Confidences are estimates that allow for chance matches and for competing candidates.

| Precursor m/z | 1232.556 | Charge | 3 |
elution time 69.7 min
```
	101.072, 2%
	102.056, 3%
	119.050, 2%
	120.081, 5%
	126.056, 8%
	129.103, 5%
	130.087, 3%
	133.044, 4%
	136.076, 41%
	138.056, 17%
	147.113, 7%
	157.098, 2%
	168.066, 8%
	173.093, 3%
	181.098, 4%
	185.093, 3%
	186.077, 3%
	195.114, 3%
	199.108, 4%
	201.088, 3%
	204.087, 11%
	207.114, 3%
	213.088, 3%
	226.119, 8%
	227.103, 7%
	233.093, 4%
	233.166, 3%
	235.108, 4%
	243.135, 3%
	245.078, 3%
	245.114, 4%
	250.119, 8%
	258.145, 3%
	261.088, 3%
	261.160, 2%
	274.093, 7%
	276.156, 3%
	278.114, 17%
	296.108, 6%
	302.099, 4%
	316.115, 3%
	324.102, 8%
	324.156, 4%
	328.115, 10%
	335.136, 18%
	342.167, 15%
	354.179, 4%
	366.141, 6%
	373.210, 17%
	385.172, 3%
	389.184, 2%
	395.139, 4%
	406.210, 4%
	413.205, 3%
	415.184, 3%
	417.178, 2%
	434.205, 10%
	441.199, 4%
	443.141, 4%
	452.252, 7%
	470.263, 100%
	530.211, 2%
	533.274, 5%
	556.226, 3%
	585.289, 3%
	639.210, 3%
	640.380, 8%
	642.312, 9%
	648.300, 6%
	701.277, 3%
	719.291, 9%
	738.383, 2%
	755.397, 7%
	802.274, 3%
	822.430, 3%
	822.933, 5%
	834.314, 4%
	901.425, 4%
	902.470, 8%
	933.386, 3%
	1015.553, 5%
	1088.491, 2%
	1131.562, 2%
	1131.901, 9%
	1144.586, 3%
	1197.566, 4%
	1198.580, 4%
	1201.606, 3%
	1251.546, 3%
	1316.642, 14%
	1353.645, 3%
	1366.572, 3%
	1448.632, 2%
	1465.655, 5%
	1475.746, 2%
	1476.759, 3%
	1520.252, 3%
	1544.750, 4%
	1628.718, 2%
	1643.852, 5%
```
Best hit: NYGVVDPDDLYDVYC(cam)YAEDLN(deam)GELFLGDPPEK 0.99
Modifications: carbamidomethylation on C15 and deamidation on N21; Elemental formula: C166H235N35O59S; Calculated monoisotopic mass: 3694.6185 Da; Protein match: Brevican core protein (BCAN, Q96GW7); Residues: 236-267; Taxon: Homo sapiens; Neutral mass: 3694.646 Da; Order taken from the database: N1-Y2, P7-L10, C15-E18, D19-L20
Peaks accounted for: 147.113 y1 +K; 276.156 y2 +E; 373.210 y3 +P; 470.263 y4 +P; 585.289 y5 +D; 642.312 y6 +G; 755.397 y7 +L; 902.470 y8 +F; 1015.553 y9 +L; 1144.586 y10 +E; 1201.606 y11 +G; 1316.642 y12 +N(deam); 1544.750 y14 +DL; 278.114 b2 +NY; 335.136 b3 +G; 434.205 b4 +V; 533.274 b5 +V; 648.300 b6 +D; 1088.491 b10; 1251.546 b11 +Y; 1366.572 b12 +D; 1465.655 b13 +V; 1628.718 b14 +Y; 129.103 y1-18; 130.087 y1-17; 258.145 y2-18; 452.252 y4-18; 261.088 b2-17; 417.178 b4-17; 1448.632 b13-17; 250.119 a2; 406.210 a4; 157.098 internal-GV; 173.093 internal-AE-28; 185.093 internal-DP-28; 195.114 internal-PP; 199.108 internal-PE-28; 201.088 internal-AE; 207.114 internal-YA-28; 213.088 internal-DP; 227.103 internal-PE; 233.166 internal-LF-28; 235.108 internal-YA; 243.135 internal-EL; 245.078 internal-ED; 261.160 internal-LF; 296.108 internal-YC(cam)-28; 302.099 internal-N(deam)GE; 316.115 internal-AED; 324.102 internal-YC(cam); 324.156 internal-PPE; 328.115 internal-DPD; 395.139 internal-C(cam)YA; 415.184 internal-LN(deam)GE; 441.199 internal-PDDL; 443.141 internal-DPDD; 719.291 internal-PDDLYD; 102.056 imm. E; 120.081 imm. F; 133.044 imm. C(cam); 136.076 imm. Y

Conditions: Sample from Homo sapiens. Experimental condition: material: cerebrospinal fluid; extract: strong anion exchange eluate, 0.8 M NaCl, chondroitinase ABC; method: Q Exactive, HCD. The protein sample was treated with trypsin for digestion. Fragmentation type: HCD.